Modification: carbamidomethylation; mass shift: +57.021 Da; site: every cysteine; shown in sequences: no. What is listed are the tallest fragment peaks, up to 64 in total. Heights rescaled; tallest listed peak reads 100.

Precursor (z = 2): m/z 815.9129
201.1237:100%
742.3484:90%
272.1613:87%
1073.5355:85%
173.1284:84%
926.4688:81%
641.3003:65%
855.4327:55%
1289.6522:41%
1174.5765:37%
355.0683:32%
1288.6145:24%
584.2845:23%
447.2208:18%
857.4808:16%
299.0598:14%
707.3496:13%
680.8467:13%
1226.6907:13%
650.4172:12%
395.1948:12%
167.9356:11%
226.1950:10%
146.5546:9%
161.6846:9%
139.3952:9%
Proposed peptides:
1. SLAANTFAITGHGENK: 99%
PTMs: none | Monoisotopic mass: 1629.8111 Da | Precursor error: +0.1 ppm | Share of listed intensity explained: 77% | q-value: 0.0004 | Neutral mass: 1629.811 Da | Termini: one end was not made by the enzyme
Matched peaks:
173.1284	a2
201.1237	b2
272.1613	b3
447.2208	y4
584.2845	y5
641.3003	y6
707.3496	y14-NH3^2
742.3484	y7
855.4327	y8
926.4688	y9
1073.5355	y10
1174.5765	y11

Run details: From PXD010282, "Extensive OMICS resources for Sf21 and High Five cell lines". Species in the dataset: Spodoptera frugiperda and Trichoplusia ni. Digestion: trypsin. These are deconvoluted peaks, so an ion of higher charge, the precursor included, can appear at its 1+ m/z.